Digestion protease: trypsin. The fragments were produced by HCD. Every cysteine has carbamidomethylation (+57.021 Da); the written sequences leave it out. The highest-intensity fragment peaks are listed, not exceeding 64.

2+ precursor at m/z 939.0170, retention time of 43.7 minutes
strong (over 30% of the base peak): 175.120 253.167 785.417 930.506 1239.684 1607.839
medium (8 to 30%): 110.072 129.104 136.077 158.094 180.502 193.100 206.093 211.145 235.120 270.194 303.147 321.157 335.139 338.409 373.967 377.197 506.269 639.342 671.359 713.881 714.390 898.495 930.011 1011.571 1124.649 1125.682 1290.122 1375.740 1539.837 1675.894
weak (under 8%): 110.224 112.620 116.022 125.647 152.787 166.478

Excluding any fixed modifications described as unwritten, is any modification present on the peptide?
No reportable modification.

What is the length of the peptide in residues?
The peptide has 15 residues.

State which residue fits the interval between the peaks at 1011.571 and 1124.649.
Gap: 113.078 | Match: leucine or isoleucine (L/I) | Residue mass: 113.084

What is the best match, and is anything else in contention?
{"IRMTHNLLLNYGLYR": "confident"}

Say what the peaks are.
imm(H) = 110.072, imm(Y) = 136.077, y1-NH3+ = 158.094, y1+ = 175.120, b2-NH3+ = 253.167, b2+ = 270.194, y2-NH3+ = 321.157, internal NYG = 335.139, b5+ = 639.342, y5+ = 671.359, b12++ = 713.881, y7+ = 898.495, precursor-H2O++ = 930.011, precursor-NH3++ = 930.506, y8+ = 1011.571, y9+ = 1124.649, y11+ = 1375.740, b13+ = 1539.837, y13+ = 1607.839

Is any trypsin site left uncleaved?
Number missed: 1, directly after R2.

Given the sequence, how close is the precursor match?
m/z calculated: 939.0144. Resulting error: +2.8 ppm.

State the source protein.
Histone deacetylase 1 (HDAC1, Q13547), residues 35 to 49 (shared; other genes: 1).

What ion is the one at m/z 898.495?
Assignment for m/z 898.495: y7+, i.e. the last 7 residues (LNYGLYR), charge 1+.